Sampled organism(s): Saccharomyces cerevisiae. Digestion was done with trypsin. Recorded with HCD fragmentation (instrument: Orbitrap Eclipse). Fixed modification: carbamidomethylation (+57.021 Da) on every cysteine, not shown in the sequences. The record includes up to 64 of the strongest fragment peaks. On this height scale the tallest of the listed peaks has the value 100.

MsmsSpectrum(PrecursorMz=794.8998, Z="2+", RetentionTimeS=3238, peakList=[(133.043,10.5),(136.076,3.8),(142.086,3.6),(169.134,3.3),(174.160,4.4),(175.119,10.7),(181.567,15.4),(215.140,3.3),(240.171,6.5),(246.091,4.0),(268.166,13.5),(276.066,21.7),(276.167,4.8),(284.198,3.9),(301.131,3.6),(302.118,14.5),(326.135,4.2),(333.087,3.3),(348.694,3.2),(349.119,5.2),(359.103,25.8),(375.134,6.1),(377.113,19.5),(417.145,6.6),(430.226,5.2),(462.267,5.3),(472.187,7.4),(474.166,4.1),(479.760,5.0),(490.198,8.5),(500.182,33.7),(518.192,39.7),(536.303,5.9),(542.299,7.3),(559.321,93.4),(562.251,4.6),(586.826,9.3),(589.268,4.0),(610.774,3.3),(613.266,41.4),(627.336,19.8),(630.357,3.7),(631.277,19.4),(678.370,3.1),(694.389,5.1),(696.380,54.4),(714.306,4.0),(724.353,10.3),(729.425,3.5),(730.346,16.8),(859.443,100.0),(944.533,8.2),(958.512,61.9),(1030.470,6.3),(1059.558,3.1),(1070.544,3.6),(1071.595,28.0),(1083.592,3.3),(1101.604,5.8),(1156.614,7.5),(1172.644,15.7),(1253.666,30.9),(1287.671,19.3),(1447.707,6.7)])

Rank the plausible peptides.
(+42.01)-VCDTLVYHPSVTR (almost certain, 99%)

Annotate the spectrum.
133.043 (immonium C(cam)), 136.076 (immonium Y), 142.086 (b1), 175.119 (y1), 215.140 (int TL), 276.066 (int CD), 276.167 (y2), 301.131 (int YH), 302.118 (b2), 348.694 (y6++), 359.103 (int CDT-H2O), 377.113 (int CDT), 417.145 (b3), 430.226 (y7++), 462.267 (y4), 479.760 (y8++), 490.198 (a4), 500.182 (b4-H2O), 518.192 (b4), 536.303 (y9++), 542.299 (y5-NH3), 559.321 (y5), 586.826 (y10++), 613.266 (b5-H2O), 631.277 (b5), 678.370 (y6-H2O), 696.380 (y6), 724.353 (y12++), 730.346 (b6), 859.443 (y7), 958.512 (y8), 1030.470 (b8), 1071.595 (y9), 1172.644 (y10), 1287.671 (y11), 1447.707 (y12)

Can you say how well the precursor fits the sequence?
Theory gives m/z 794.8930; the error is then +8.5 ppm.